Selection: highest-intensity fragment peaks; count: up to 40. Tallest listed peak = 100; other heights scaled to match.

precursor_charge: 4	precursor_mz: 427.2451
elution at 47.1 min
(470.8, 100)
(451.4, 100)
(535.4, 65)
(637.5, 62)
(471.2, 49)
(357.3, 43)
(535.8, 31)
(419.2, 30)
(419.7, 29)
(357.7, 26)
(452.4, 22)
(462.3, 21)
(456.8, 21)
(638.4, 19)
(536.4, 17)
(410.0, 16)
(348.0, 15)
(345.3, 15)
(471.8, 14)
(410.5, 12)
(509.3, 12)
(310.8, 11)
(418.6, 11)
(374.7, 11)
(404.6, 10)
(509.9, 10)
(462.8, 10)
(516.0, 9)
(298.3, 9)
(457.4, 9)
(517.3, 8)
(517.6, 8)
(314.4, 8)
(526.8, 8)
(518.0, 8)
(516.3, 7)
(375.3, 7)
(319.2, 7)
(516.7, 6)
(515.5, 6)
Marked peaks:
mz,ion
451.4,y1
637.5,y2
319.2,y2^2
509.3,y5^2
345.3,b3^2
470.8,b5^2
535.4,b6^2
357.3,b6^3
638.4,y2 isotope
Best hit: (tmtpro)-LRDNHEWK(tmtpro)
Confidence: 95%
Modifications: a TMTpro tag on the N-terminus and a TMTpro tag on K8
Elemental formula: C64[13C]14H122N18[15N]4O20
Matched intensity: 48%
Species: Macaca mulatta
Neutral mass: 1704.951 Da
Stretches of unproven order: L1-D3, N4-H5

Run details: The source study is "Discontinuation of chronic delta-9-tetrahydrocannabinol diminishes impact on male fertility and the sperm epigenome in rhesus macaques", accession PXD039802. Origin (species): Macaca mulatta. Conditions of this sample: run type: fraction series; material: seminal fluid; mixed conditions: pre-THC, moderate THC, heavy THC and post-discontinuation samples plus pooled reference. Proteins were digested with trypsin. The mass spectrometer used for acquisition was Orbitrap Fusion. Fragment masses are of low resolution, good to about 0.5 m/z.